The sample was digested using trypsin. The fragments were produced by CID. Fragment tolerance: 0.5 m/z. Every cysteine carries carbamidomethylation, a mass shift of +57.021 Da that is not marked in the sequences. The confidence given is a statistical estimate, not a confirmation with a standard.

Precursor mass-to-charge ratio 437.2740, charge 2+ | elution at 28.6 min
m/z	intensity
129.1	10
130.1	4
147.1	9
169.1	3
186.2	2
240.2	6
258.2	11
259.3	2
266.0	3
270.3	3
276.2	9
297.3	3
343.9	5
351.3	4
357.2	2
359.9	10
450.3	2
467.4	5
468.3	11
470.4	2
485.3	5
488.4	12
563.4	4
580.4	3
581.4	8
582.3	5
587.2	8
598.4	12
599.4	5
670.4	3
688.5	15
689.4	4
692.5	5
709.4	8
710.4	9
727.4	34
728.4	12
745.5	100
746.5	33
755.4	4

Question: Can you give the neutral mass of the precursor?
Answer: The m/z less the proton mass (1.00728), all multiplied by 2, is 872.533 Da.

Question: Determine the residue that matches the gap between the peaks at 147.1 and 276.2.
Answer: A gap of 129.1 fits glutamate (E), residue mass 129.0.

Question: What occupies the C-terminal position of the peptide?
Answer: The residue is lysine (K).

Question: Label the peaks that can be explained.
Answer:
129.1: y1-H2O
147.1: y1
169.1: b2-NH3
186.2: b2
258.2: y2-H2O
270.3: b3-NH3
276.2: y2
467.4: b5-H2O
468.3: b5-NH3
470.4: y4-H2O
485.3: b5
488.4: y4
580.4: b6-H2O
581.4: b6-NH3
598.4: b6
599.4: b6 M+1
670.4: y6-H2O
688.5: y6
689.4: y6 M+1
709.4: b7-H2O
710.4: b7-NH3
727.4: b7
745.5: y7
746.5: y7 M+1

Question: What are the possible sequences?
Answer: KGTVVIEK
Probability: 99%
Could also be: none